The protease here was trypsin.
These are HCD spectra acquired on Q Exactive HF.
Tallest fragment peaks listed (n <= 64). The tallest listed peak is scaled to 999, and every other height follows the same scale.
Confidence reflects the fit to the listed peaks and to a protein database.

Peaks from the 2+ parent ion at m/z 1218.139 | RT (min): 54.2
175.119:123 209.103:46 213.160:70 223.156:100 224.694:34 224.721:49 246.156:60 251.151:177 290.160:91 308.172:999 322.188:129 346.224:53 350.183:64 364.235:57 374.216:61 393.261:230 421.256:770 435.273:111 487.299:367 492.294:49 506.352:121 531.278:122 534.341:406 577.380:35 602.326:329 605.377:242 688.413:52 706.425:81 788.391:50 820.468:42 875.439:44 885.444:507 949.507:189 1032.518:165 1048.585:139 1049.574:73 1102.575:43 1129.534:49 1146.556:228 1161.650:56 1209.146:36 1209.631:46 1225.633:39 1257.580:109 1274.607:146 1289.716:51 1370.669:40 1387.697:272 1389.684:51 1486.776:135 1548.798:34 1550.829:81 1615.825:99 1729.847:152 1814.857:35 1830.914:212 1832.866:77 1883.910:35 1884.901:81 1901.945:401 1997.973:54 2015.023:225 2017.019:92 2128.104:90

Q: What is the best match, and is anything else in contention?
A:
- VAHLIATNEVLQNFPADDLQAR (0.99)

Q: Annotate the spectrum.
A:
y1 175.12
int(AH) 209.10
int(VL) 213.16
int(HL-CO) 223.16
y2 246.16
int(HL) 251.15
b3-H2O 290.16
b3 308.17
int(AHL) 322.19
int(HLI) 364.24
y3 374.22
a4 393.26
b4 421.26
int(AHLI) 435.27
y4 487.30
b5 534.34
a6 577.38
y5 602.33
b6 605.38
b7-H2O 688.41
b7 706.43
y7 788.39
b8 820.47
y8 885.44
b9 949.51
y9 1032.52
b10 1048.59
y10-NH3 1129.53
y10 1146.56
parent-NH3^2+ 1209.63
y11-NH3 1257.58
y11 1274.61
b12 1289.72
y12-NH3 1370.67
y12 1387.70
y13 1486.78
b14 1550.83
y15 1729.85
y16 1830.91
y17-H2O 1883.91
y17-NH3 1884.90
y17 1901.95
y18 2015.02
y19 2128.10

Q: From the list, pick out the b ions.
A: b3, b4, b5, b6, b7, b8, b9, b10, b12 and b14.

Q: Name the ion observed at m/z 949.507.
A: mz=949.507; ion=b9; description=the first 9 residues (VAHLIATNE), charge 1+

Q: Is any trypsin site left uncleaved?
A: No missed sites.